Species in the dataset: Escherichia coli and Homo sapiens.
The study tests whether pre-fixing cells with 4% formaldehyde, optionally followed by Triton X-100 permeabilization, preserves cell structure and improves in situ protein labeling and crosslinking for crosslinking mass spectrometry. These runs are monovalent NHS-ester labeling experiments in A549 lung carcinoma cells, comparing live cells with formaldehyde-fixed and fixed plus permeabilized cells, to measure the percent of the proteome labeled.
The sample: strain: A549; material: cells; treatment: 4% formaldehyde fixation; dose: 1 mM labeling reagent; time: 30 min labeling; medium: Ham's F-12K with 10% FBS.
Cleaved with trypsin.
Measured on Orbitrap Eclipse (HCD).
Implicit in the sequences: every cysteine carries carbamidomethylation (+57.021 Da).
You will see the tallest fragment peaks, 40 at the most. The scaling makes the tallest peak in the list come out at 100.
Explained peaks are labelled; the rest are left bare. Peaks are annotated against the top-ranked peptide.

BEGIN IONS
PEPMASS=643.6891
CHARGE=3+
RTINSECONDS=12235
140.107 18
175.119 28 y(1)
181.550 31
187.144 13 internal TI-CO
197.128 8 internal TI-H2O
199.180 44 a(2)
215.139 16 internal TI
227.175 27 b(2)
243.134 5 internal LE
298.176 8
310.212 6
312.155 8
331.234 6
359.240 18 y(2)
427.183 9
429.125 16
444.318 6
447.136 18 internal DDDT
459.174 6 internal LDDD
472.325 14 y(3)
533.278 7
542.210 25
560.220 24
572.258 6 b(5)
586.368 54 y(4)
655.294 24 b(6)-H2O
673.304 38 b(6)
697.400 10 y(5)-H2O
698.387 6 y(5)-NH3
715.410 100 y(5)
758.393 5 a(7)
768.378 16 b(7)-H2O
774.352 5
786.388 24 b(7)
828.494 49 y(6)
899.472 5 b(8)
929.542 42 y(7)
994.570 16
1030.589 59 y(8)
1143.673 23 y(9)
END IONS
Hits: {"ILDDDTIITTLENLK(prop)R": "90%"}
Elemental formula: C84H145N21O30
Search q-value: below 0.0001
Protein's organism: Homo sapiens
Precursor neutral mass: 1928.045 Da
Residues whose order the peaks leave open: none